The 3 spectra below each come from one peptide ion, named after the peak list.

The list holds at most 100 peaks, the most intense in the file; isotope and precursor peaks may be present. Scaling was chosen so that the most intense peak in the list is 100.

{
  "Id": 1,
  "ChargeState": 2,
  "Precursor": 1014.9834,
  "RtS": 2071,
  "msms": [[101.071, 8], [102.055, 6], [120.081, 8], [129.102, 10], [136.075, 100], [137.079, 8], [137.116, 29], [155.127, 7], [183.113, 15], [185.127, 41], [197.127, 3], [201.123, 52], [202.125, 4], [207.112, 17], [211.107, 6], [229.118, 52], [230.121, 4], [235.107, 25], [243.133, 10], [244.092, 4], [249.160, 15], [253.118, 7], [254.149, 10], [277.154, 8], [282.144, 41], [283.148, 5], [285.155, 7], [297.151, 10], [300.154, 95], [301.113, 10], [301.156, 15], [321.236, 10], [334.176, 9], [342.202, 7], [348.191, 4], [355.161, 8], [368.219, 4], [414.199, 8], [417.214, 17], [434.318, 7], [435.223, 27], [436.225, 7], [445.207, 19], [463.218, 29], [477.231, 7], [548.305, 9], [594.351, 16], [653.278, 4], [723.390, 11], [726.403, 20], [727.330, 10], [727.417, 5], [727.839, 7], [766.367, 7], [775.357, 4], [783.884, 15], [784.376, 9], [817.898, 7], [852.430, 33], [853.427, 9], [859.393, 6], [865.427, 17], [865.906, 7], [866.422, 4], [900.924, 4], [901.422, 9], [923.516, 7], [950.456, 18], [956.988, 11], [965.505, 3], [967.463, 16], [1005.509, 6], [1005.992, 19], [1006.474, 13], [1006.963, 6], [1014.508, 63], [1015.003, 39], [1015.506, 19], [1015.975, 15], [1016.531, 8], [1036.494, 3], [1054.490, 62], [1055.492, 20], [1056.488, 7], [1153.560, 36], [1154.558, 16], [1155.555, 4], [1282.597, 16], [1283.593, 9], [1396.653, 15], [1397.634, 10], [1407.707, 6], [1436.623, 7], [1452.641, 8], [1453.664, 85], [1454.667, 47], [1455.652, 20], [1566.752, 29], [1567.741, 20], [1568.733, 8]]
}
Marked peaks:
185.127  y1 +R[+10.0083]
321.236  y2 +K[+8.0142]
434.318  y3 +L
594.351  y4 +C[+57.0215]
723.390  y5 +E
852.430  y6 +E
967.463  y7 +D
1054.490  y8 +S
1153.560  y9 +V
1282.597  y10 +E
1396.653  y11 +N
1453.664  y12 +G
727.330  y12^2
1566.752  y13 +L
783.884  y13^2
900.924  y15^2 +AY
950.456  y16^2 +V
229.118  b2 +EV
300.154  b3 +A
463.218  b4 +Y
1036.494  y8-H2O
1436.623  y12-NH3
775.357  y13-NH3^2
211.107  b2-H2O
282.144  b3-H2O
445.207  b4-H2O
859.393  b8-NH3
102.055  a1
201.123  a2
435.223  a4
1005.992  precursor-H2O^2
1006.474  precursor-NH3^2
207.112  int AY-CO
235.107  int AY
244.092  int NE
249.160  int YL-CO
277.154  int YL
285.155  int LGN
301.113  int GNE
334.176  int VAY
348.191  int AYL
414.199  int LGNE
136.075  imm. Y
137.079  imm. Y isotope
202.125  a2 isotope
230.121  b2 isotope
283.148  b3-H2O isotope
301.156  b3 isotope
436.225  a4 isotope
727.839  y12^2 isotope
853.427  y6 isotope
1055.492  y8 isotope
1056.488  y8 2nd isotope
1154.558  y9 isotope
1155.555  y9 2nd isotope
1283.593  y10 isotope
1454.667  y12 isotope
Putative IDs:
* EVAYLGNEVSDEEC[+57.0215]LK[+8.0142]R[+10.0083]: 0.99
Elemental formula: C72[13C]12H135N17[15N]6O32S
Calculated monoisotopic mass: 2027.9589 Da

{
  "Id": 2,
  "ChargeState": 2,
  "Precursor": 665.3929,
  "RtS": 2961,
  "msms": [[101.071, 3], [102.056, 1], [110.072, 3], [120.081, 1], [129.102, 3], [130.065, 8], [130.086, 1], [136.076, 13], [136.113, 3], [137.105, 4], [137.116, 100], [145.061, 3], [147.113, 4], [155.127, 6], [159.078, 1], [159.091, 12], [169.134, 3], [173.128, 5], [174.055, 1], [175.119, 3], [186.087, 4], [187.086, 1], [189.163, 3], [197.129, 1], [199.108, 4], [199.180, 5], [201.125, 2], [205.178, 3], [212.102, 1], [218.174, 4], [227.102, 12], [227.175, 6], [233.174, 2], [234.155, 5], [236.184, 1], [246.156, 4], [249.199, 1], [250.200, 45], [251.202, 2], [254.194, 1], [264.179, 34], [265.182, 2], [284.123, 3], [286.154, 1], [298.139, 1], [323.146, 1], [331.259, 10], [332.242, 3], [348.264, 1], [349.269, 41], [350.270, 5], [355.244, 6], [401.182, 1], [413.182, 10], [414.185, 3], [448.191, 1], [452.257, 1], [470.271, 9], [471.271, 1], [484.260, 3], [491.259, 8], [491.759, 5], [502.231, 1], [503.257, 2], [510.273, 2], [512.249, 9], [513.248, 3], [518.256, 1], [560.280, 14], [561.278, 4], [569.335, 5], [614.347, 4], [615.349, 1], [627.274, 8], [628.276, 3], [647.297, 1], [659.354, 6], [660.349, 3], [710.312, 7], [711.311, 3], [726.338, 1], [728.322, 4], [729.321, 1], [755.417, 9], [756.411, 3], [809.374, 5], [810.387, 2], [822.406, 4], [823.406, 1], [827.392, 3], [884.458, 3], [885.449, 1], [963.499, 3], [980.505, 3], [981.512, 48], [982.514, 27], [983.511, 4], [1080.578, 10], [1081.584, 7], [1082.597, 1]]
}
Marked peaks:
155.127  y1 +K[+8.0142]
254.194  y2 +V
355.244  y3 +T
470.271  y4 +D
569.335  y5 +V
755.417  y6 +W
884.458  y7 +E
981.512  y8 +P
491.259  y8^2
1080.578  y9 +V
250.200  b2 +LK[+8.0142]
349.269  b3 +V
137.116  y1-H2O
236.184  y2-H2O
452.257  y4-H2O
963.499  y8-H2O
233.174  b2-NH3
331.259  b3-H2O
332.242  b3-NH3
401.182  int WVD
413.182  int PEW
502.231  int WVDT
512.249  int VPEW
627.274  int PEWVD
728.322  int PEWVDT
102.056  imm. E
159.091  imm. W
251.202  b2 isotope
350.270  b3 isotope
414.185  int PEW isotope
471.271  y4 isotope
491.759  y8^2 isotope
513.248  int VPEW isotope
628.276  int PEWVD isotope
729.321  int PEWVDT isotope
982.514  y8 isotope
983.511  y8 2nd isotope
1081.584  y9 isotope
1082.597  y9 2nd isotope
Putative IDs:
* LK[+8.0142]VPEWVDTVK[+8.0142]: 0.99
Elemental formula: C50[13C]12H100N10[15N]4O17
Calculated monoisotopic mass: 1328.7675 Da

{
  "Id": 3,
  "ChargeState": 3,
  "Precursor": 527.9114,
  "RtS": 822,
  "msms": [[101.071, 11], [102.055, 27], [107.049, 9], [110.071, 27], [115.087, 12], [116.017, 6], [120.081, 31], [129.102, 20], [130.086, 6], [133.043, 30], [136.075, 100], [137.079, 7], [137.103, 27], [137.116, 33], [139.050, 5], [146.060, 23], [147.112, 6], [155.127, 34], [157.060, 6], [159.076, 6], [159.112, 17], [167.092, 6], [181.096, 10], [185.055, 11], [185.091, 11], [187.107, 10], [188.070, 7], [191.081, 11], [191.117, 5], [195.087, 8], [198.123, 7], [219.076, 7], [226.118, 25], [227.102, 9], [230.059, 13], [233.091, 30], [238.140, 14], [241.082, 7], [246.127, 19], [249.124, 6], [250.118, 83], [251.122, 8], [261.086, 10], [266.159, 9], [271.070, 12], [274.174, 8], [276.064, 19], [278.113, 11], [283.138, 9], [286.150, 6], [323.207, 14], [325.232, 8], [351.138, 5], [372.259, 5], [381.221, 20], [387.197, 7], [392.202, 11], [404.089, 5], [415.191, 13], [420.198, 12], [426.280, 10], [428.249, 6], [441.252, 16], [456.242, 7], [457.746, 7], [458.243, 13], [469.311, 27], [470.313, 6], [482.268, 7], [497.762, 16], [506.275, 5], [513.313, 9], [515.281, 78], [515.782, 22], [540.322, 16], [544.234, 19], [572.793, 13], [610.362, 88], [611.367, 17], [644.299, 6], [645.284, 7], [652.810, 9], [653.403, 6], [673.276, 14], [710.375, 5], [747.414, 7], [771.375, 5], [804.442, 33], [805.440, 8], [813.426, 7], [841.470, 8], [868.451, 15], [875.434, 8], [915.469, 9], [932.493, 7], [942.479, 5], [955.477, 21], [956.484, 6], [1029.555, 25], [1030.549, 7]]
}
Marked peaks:
155.127  y1 +K[+8.0142]
325.232  y3 +GL
426.280  y4 +T
513.313  y5 +S
610.362  y6 +P
747.414  y7 +H
804.442  y8 +G
932.493  y9 +Q
1029.555  y10 +P
515.281  y10^2
572.793  y11^2 +D
652.810  y12^2 +C[+57.0215]
278.113  b2 +NY
137.116  y1-H2O
915.469  y9-NH3
457.746  y9-H2O^2
458.243  y9-NH3^2
506.275  y10-H2O^2
644.299  y12-NH3^2
261.086  b2-NH3
250.118  a2
159.076  int TG
167.092  int GH-CO
185.091  int PS
195.087  int GH
198.123  int PQ-CO
226.118  int PQ
276.064  int C[+57.0215]D
283.138  int PQG
420.198  int PQGH
456.242  int PSTGL
101.071  imm. Q
110.071  imm. H
133.043  imm. C(cam)
136.075  imm. Y
137.079  imm. Y isotope
251.122  a2 isotope
515.782  y10^2 isotope
611.367  y6 isotope
805.440  y8 isotope
Putative IDs:
* NYC[+57.0215]DPQGHPSTGLK[+8.0142]: 0.99
Elemental formula: C60[13C]6H100N18[15N]2O23S
Calculated monoisotopic mass: 1580.7133 Da

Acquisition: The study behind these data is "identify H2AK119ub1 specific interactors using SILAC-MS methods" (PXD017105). organism=Homo sapiens. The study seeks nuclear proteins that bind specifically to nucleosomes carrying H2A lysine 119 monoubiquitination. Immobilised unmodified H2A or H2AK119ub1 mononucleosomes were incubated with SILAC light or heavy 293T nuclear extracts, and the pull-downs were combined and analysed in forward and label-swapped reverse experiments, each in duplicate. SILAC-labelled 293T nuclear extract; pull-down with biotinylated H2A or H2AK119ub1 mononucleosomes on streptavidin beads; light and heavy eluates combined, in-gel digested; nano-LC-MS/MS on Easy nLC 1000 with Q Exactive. Conditions of this sample: strain: HEK293T; material: nuclear extract pull-down; extract: mononucleosome pull-down, in-gel digest; bait: H2AK119ub1 mononucleosome and unmodified H2A mononucleosome mixed. Proteins were proteolysed with trypsin. Recorded with HCD fragmentation (instrument: Q Exactive).